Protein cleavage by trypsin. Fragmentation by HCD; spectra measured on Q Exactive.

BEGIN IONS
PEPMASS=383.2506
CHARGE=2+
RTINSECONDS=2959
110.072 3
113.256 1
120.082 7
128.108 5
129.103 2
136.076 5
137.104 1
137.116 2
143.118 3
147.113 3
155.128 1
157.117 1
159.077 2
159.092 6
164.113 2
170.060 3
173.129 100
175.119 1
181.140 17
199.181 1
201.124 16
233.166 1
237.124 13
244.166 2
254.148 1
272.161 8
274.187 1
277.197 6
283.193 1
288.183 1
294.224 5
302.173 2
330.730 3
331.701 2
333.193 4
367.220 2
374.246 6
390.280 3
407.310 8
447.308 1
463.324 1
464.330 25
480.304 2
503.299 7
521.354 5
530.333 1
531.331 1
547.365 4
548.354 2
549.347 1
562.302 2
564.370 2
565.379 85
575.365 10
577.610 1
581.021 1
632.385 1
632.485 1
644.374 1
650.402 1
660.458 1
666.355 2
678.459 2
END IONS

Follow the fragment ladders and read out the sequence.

The precursor's neutral mass is 764.487 Da, given m/z 383.2506 and charge 2+.

Reading from the C-terminal end, the y series starts at water plus a proton (19.018):
y1 181.140: +162.122 = R(+6.02)
y2 294.224: +113.084 = L/I
y3 407.310: +113.086 = L/I
y4 464.330: +57.020 = G
y5 565.379: +101.049 = T
y6 678.459: +113.080 = L/I
MH+ exceeds the last y ion by 87.03, corresponding to S

b series | from N-terminus | start H+ (1.007):
b2 201.124: +200.117 = a gap, perhaps L/I + S, or T + V
b3 302.173: +101.049 = T

Peptide: SLTGLIR(+6) | calculated mass: 764.485 Da. The ladders do not distinguish L from I.

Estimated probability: 0.99
Annotated peaks: 181.140 = y1+, 294.224 = y2+, 407.310 = y3+, 464.330 = y4+, 565.379 = y5+, 283.193 = y5++, 678.459 = y6+, 201.124 = b2+, 302.173 = b3+, 164.113 = y1-NH3+, 277.197 = y2-NH3+, 390.280 = y3-NH3+, 447.308 = y4-NH3+, 547.365 = y5-H2O+, 548.354 = y5-NH3+, 274.187 = y5-H2O++, 660.458 = y6-H2O+, 330.730 = y6-H2O++, 173.129 = a2+, 374.246 = precursor-H2O++, 159.077 = internal-TG, 272.161 = internal-LTG